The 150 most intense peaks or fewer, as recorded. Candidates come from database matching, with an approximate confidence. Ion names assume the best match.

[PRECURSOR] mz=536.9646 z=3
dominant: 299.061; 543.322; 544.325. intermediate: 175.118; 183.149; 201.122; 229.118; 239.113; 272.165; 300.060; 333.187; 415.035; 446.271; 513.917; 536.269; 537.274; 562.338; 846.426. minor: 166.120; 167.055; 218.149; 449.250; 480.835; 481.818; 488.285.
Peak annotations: y1 +R = 175.118; y3 +AS = 333.187; y4 +I = 446.271; y5 +P = 543.322; y5 2+ = 272.165; b2 +HT = 239.113; b4 +PI = 449.250; b5 +L = 562.338; y5 iso1 = 544.325
First choice: HTPILLEDFPIASR
How sure: tentative
Other possibilities: HTPILIEDFPIASR (tentative)

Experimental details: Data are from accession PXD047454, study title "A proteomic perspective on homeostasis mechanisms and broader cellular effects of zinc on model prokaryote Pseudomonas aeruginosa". The sample is from Pseudomonas aeruginosa PAO1. Proteomic study of how zinc availability affects Pseudomonas aeruginosa, comparing cultures grown in M9 minimal medium with or without 14.2 µM added Zn2+. Strain MPAO1 and a cntM knockout unable to make the zinc-complexing metabolite pseudopaline were used, with biological triplicates analysed by both DDA and DIA. Sample conditions: material: cells; medium: M9 minimal medium; time: 16 h (mid-log phase). Proteins were cut into peptides with trypsin. Data were collected on Q Exactive.